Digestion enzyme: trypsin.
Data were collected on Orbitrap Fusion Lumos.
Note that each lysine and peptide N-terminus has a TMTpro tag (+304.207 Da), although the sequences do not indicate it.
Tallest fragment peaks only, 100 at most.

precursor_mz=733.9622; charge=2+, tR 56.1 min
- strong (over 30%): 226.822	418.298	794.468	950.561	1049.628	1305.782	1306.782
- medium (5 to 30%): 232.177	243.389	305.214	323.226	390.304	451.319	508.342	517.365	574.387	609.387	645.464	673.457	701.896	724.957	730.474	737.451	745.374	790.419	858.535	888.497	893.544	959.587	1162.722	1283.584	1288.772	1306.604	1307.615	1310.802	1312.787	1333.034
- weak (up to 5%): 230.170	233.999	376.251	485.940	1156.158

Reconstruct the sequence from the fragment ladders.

The precursor ion at m/z 733.9622 carries charge 2+, so its neutral mass is 1465.910 Da.

Reading from the C-terminal end, the y series starts at water plus a proton (19.018):
y1 451.319: +432.301 = K(+304.21)
y2 508.342: +57.023 = G
y3 609.387: +101.045 = T
y4 737.451: +128.064 = Q
y5 794.468: +57.017 = G
y6 893.544: +99.076 = V
y7 950.561: +57.017 = G
y8 1049.628: +99.067 = V
Final y -> MH+: 417.29 = L/I with the terminal +304.21

Here is the b series, read from the N-terminus and starting from a proton (1.007):
b1 418.298: +417.291 = L/I with the terminal +304.21
b2 517.365: +99.067 = V
b3 574.387: +57.022 = G
b4 673.457: +99.070 = V
b5 730.474: +57.017 = G
b6 858.535: +128.061 = Q
b7 959.587: +101.052 = T
End of the b ladder to MH+ - H2O: 489.32 = a gap that may be G + K(+304.21) (this step gives no order)

IVGVGQTGK matches; calculated mass 1465.911 Da. Telling L from I takes more than these masses.

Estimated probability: 0.99
Assigned peaks: whole tag at 305.214 | a1 at 390.304 | b1 at 418.298 | y1 at 451.319 | y2 at 508.342 | b2 at 517.365 | b3 at 574.387 | y3 at 609.387 | a4 at 645.464 | b4 at 673.457 | prec-H2O 2+ at 724.957 | b5 at 730.474 | y4 at 737.451 | y5 at 794.468 | b6 at 858.535 | y6 at 893.544 | y7 at 950.561 | b7 at 959.587 | y8 at 1049.628